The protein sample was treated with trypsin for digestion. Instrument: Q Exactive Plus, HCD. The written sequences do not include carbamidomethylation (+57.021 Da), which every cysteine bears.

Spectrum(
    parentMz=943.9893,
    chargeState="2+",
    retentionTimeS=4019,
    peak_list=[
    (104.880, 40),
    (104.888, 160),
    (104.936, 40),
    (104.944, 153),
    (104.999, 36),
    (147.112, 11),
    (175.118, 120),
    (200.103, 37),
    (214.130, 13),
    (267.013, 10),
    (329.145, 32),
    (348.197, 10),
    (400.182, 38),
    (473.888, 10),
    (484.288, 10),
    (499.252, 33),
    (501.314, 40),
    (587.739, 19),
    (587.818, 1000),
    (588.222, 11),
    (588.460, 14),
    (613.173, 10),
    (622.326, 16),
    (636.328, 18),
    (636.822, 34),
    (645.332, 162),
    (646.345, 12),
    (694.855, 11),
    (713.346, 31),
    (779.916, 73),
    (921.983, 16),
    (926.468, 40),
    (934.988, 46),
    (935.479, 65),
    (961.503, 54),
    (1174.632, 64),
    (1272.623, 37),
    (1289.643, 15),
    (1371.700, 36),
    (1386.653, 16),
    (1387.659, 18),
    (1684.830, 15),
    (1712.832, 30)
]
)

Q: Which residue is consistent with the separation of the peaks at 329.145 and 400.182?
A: The peaks are 71.037 apart, matching alanine (A) with residue mass 71.037.

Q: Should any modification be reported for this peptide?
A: Yes. The peptide carries the following: deamidation on N7.

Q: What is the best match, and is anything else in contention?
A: AQEAVVN[+0.9840]GRPFSENLVR
Probability correct: 99%
Not ruled out: none

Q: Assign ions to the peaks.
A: 175.12: y(1), 200.10: b(2), 214.13: GR internal, 329.15: b(3), 400.18: b(4), 484.29: y(4)-17, 499.25: b(5), 501.31: y(4), 587.82: y(10)(2+), 636.33: y(11)-18(2+), 636.82: y(11)-17(2+), 645.33: y(11)(2+), 713.35: b(7), 779.92: y(14)(2+), 926.47: b(9), 934.99: precursor-18(2+), 935.48: precursor-17(2+), 961.50: y(8), 1174.63: y(10), 1272.62: y(11)-17, 1289.64: y(11), 1371.70: y(12)-17, 1386.65: b(13), 1387.66: b(13)+i